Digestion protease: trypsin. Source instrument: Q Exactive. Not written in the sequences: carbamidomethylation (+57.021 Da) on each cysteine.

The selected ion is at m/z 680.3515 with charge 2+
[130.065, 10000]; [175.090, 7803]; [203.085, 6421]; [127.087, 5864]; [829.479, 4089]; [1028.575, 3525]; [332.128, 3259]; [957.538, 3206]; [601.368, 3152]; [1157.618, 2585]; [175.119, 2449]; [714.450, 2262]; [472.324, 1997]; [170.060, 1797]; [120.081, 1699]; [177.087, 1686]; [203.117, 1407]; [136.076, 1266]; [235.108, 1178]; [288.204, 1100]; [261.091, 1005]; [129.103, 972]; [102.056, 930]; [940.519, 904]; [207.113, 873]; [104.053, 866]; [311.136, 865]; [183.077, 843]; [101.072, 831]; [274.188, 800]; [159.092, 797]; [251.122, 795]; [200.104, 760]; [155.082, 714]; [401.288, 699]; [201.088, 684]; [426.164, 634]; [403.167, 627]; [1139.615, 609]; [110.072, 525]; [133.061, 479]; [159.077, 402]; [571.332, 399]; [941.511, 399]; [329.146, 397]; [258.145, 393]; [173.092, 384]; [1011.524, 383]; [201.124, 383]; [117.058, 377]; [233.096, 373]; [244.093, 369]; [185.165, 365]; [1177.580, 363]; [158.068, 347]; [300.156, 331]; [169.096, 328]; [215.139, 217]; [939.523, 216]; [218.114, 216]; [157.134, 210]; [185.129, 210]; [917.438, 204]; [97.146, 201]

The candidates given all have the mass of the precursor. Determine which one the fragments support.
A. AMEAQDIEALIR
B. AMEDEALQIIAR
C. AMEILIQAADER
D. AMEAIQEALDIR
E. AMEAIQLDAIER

Answer A: AMEAQDIEALIR. Matches (b and y ions) = 13 for A, 6 for B, 6 for C, 8 for D and 7 for E.

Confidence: almost certain
Annotated peaks: 175.12 y1, 288.20 y2, 401.29 y3, 472.32 y4, 601.37 y5, 714.45 y6, 829.48 y7, 957.54 y8, 1028.58 y9, 1157.62 y10, 203.09 b2, 332.13 b3, 403.17 b4, 939.52 y8-H2O, 940.52 y8-NH3, 1139.62 y10-H2O, 175.09 a2, 157.13 internal AL-CO, 173.09 internal EA-CO, 183.08 internal EA-H2O, 185.13 internal AL, 200.10 internal AQ, 201.09 internal EA, 233.10 internal ME-CO, 244.09 internal QD, 261.09 internal ME, 311.14 internal EAQ-H2O, 329.15 internal EAQ, 101.07 Imm-Q, 102.06 Imm-E, 104.05 Imm-M